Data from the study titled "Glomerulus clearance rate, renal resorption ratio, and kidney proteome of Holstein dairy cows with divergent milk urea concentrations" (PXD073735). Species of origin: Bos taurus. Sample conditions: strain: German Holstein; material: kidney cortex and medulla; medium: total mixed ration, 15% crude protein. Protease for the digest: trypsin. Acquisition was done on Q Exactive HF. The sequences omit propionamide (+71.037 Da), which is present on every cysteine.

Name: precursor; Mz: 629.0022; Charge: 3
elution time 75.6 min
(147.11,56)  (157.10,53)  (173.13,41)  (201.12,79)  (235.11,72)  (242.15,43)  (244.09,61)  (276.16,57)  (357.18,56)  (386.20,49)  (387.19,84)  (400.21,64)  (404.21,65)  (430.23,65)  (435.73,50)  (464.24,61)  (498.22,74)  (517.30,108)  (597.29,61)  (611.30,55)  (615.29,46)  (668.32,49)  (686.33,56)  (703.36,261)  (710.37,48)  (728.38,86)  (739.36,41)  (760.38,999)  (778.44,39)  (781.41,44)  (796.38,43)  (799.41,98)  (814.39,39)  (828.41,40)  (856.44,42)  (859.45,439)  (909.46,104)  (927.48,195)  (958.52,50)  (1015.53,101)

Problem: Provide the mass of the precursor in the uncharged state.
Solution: With 1.00728 as the proton mass, (m/z − 1.00728) × 3 = 1883.985 Da.

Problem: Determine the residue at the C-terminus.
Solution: Lysine, symbol K.

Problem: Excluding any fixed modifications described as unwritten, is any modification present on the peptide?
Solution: Negative.

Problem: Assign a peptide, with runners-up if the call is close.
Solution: LSVEEAVAAGVVGGELQEK
Confidence in the match: almost certain, 99%

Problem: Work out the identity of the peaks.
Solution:
y1: 147.11
y2: 276.16
y3: 404.21
y4: 517.30
y6: 703.36
y7: 760.38
y8: 859.45
y8(2+): 430.23
y9: 958.52
y10: 1015.53
b2: 201.12
b7: 728.38
b8: 799.41
b10: 927.48
y3-H2O: 386.20
y3-NH3: 387.19
y6-NH3: 686.33
b6-H2O: 611.30
b7-H2O: 710.37
b8-H2O: 781.41
b10-H2O: 909.46
a2: 173.13
int GV: 157.10
int LQ: 242.15
int GGE: 244.09
int GGEL: 357.18

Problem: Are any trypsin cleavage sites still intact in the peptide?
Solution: Count: 0.